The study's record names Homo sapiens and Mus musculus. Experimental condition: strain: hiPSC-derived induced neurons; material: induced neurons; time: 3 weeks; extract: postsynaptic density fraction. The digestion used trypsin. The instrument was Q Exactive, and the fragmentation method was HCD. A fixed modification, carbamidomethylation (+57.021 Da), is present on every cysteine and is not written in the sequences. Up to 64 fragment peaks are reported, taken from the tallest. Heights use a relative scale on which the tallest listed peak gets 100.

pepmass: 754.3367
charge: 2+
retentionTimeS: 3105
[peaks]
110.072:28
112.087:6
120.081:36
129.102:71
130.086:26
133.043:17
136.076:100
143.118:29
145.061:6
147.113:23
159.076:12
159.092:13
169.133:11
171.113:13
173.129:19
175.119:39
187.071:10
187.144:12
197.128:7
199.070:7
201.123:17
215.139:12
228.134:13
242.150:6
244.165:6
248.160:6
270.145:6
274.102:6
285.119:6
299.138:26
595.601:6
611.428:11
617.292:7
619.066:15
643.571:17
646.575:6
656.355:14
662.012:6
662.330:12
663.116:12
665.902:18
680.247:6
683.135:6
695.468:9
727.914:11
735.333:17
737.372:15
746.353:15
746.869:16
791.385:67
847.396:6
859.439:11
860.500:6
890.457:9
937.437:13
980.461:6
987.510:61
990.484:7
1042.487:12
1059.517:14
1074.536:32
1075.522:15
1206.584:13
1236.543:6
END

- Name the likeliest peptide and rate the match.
  SGECSPVPMGSFPR
Confidence: 99%
Other possibilities: none close

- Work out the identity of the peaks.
  imm(R-NH3) (112.087); imm(F) (120.081); imm(C(cam)) (133.043); b2 (145.061); y1 (175.119); b3 (274.102); y7 (791.385); y8 (890.457); y9 (987.510); y10 (1074.536)

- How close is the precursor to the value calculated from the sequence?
  Computed m/z 754.3370, giving -0.5 ppm error.

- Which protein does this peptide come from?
  Adenomatous polyposis coli protein (APC, P25054, Homo sapiens), residues 107 to 120; number of other genes with the same peptide: 1.